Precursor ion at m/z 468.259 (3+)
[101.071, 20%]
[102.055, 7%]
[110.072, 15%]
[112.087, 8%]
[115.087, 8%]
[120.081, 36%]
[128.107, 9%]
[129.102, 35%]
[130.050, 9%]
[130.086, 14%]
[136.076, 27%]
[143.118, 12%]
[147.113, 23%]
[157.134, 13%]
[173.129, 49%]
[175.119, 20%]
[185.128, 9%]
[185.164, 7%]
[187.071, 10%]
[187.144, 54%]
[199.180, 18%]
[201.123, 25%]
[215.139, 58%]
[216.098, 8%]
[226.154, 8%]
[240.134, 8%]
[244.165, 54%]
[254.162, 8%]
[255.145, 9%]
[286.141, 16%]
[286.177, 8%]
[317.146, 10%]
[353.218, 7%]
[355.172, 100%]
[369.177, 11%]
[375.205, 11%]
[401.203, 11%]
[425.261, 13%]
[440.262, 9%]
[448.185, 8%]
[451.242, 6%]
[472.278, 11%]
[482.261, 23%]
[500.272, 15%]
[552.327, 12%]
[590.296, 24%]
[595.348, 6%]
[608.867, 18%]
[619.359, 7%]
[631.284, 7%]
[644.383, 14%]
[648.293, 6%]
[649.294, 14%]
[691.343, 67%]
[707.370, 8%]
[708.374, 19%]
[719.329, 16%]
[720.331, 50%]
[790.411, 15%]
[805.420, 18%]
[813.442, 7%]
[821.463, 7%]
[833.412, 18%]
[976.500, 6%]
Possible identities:
1. TIEGVIVTSQMPK, 99%
Elemental formula: C61H107N15O20S
Calculated monoisotopic mass: 1401.7538 Da
Cleavages seen: 9 of 12
From protein: AP-3 complex subunit mu-2 (Ap3m2, Q8R2R9)
Position in protein: 304-316
Organism: Mus musculus
Stretches of unproven order: T1-I2, E3-G4, S9-Q10
Assignments: immonium Q (101.071) | immonium E (102.055) | y1-H2O (129.102) | y1-NH3 (130.086) | y1 (147.113) | a2 (187.144) | b2 (215.139) | y2-H2O (226.154) | y2 (244.165) | int EGV (286.141) | int TSQ (317.146) | y3 (375.205) | b4 (401.203) | int TSQM (448.185) | a5 (472.278) | b5-H2O (482.261) | b5 (500.272) | y5 (590.296) | b6-H2O (595.348) | y6 (691.343) | y7 (790.411)

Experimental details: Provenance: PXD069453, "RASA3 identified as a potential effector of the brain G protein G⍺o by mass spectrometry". Sampled organism(s): Mus musculus. Sample details: material: whole brain lysate immunoprecipitate; treatment: control IgG IP; extract: gel plug in-gel tryptic digest. Digested with trypsin. The peptide ions were fragmented by HCD; the mass spectrometer was Q Exactive Plus.